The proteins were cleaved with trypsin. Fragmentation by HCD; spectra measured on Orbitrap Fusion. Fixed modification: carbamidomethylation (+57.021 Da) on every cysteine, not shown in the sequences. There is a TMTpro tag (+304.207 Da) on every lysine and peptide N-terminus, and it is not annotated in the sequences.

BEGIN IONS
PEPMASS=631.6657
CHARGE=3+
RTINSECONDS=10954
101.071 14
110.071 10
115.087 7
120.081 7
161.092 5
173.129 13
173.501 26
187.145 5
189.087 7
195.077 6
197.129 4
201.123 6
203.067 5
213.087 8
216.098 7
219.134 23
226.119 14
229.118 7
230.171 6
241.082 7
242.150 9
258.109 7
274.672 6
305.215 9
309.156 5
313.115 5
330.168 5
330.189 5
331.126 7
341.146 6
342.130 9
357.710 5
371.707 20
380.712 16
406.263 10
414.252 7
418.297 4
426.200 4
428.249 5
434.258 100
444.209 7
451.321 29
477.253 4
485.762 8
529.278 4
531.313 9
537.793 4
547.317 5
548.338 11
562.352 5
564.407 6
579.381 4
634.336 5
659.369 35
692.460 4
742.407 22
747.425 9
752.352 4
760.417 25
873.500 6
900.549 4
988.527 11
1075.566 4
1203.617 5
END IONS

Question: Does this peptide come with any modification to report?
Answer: None to report.

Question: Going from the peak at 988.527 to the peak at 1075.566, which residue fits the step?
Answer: Gap of 87.039 observed, consistent with residue mass 87.032 for serine (S).

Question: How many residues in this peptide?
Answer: 14 amino acid residues.

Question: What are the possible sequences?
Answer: EPQTLDSQIQETSI
Assignment confidence: near certain
Could also be: none

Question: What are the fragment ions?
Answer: 101.07 is immonium Q; 201.12 is y2-H2O; 219.13 is y2; 305.22 is cleaved tag; 313.12 is int(DSQ-H2O); 330.17 is int(TLD); 331.13 is int(DSQ); 406.26 is a1; 434.26 is b1; 444.21 is int(LDSQ); 531.31 is b2; 659.37 is b3; 742.41 is b4-H2O; 760.42 is b4; 873.50 is b5; 988.53 is b6; 1075.57 is b7; 1203.62 is b8

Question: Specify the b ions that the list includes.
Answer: b1, b2, b3, b4, b5, b6, b7 and b8.

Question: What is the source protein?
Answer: Microtubule-associated protein 4 (Map4, P27546), residues 1112 to 1125.

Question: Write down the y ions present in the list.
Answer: y2.

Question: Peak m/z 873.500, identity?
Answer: m/z 873.500 is labelled b5, which refers to the first 5 residues (EPQTL), charge 1+.